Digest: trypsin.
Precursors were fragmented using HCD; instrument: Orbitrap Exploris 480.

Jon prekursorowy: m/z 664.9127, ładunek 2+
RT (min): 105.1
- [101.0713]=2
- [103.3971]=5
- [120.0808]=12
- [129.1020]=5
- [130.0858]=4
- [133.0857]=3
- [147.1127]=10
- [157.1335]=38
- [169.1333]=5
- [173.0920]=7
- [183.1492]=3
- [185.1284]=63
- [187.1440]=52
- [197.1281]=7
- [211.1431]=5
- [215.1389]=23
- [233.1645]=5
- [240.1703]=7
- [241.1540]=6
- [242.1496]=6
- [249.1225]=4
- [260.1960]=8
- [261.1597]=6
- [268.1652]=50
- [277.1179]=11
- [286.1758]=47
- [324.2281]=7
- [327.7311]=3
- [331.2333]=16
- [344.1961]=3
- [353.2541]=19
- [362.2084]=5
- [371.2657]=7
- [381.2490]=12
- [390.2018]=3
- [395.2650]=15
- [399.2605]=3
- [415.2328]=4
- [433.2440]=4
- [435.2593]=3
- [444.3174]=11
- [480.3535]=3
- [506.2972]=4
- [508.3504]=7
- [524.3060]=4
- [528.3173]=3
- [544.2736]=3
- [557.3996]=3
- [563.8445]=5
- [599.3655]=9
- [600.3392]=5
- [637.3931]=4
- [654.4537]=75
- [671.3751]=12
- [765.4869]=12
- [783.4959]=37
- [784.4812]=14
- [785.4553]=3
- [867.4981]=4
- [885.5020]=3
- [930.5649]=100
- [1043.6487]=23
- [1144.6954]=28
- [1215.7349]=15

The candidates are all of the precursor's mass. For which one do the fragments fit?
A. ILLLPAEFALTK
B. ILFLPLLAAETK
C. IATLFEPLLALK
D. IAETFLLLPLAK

C

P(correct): 0.99
Fragment annotation:
y1 147.1127
y2 260.1960
y3 331.2333
y4 444.3174
y5 557.3996
y6 654.4537
y6^2 327.7311
y7 783.4959
y8 930.5649
y9 1043.6487
y10 1144.6954
y11 1215.7349
b2 185.1284
b3 286.1758
b4 399.2605
b8 885.5020
y1-18 129.1020
y1-17 130.0858
y7-18 765.4869
y10-18^2 563.8445
y11-18^2 599.3655
b3-18 268.1652
b4-18 381.2490
b5-18 528.3173
b8-18 867.4981
a2 157.1335
a4 371.2657
int. AT 173.0920
int. PL-28 183.1492
int. TL-28 187.1440
int. TL-18 197.1281
int. PL 211.1431
int. TL 215.1389
int. LF-28 233.1645
int. FE-28 249.1225
int. LF 261.1597
int. FE 277.1179
int. PLL 324.2281
int. TLF-18 344.1961
int. TLF 362.2084
int. LFE 390.2018
int. PLLA 395.2650
int. ATLF 433.2440
int. PLLAL 508.3504
Imm-F 120.0808